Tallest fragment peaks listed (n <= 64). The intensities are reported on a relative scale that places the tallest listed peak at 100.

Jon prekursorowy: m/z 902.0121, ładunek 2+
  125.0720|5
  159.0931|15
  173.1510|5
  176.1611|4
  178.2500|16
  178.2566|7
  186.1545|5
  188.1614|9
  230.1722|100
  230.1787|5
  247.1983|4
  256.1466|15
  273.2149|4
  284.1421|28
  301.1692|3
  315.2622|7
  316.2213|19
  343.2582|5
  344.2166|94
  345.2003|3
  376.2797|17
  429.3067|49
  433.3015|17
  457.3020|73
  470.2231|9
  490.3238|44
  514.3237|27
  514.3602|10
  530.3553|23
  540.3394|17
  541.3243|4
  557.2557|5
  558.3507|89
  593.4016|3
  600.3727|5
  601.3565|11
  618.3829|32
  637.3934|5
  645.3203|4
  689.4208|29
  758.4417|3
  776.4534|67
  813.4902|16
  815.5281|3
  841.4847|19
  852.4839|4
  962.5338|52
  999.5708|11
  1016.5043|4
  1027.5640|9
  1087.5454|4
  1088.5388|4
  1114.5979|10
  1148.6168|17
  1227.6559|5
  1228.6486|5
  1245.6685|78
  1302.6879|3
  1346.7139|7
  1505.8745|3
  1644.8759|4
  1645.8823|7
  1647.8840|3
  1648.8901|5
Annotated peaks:
m/z 159.0931: imm. W
m/z 230.1722: tag ion
m/z 256.1466: int. PW-CO
m/z 284.1421: int. PW
m/z 316.2213: a1
m/z 344.2166: b1
m/z 376.2797: y1
m/z 429.3067: a2
m/z 433.3015: y2
m/z 457.3020: b2
m/z 470.2231: int. PWW
m/z 490.3238: y3
m/z 530.3553: a3
m/z 540.3394: b3-H2O
m/z 541.3243: b3-NH3
m/z 557.2557: int. PWWS
m/z 558.3507: b3
m/z 600.3727: y4-H2O
m/z 601.3565: y4-NH3
m/z 618.3829: y4
m/z 637.3934: b4-H2O
m/z 689.4208: y5
m/z 758.4417: y6-H2O
m/z 776.4534: y6
m/z 813.4902: a5
m/z 841.4847: b5
m/z 962.5338: y7
m/z 999.5708: a6
m/z 1027.5640: b6
m/z 1114.5979: b7
m/z 1148.6168: y8
m/z 1227.6559: y9-H2O
m/z 1228.6486: y9-NH3
m/z 1245.6685: y9
m/z 1346.7139: y10
ID: [TMT6plex]-NLTPWWSAQGGK[TMT6plex]
Conf.: 99%
Formula: C78[13C]8H129N19[15N]2O21; Explained intensity: 85%; Taxon: Desulfitobacterium hafniense; Observed mass: 1802.010 Da; Stretches of unproven order: none

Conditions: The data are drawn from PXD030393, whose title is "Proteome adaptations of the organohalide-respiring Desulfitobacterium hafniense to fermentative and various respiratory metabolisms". Sample from Desulfitobacterium hafniense DCB-2. Recorded for this sample: strain: DCB-2; material: cells; extract: OFF-Gel peptide fraction; fraction: 12. Digestion: trypsin. Recorded with HCD fragmentation (instrument: Orbitrap Fusion Lumos).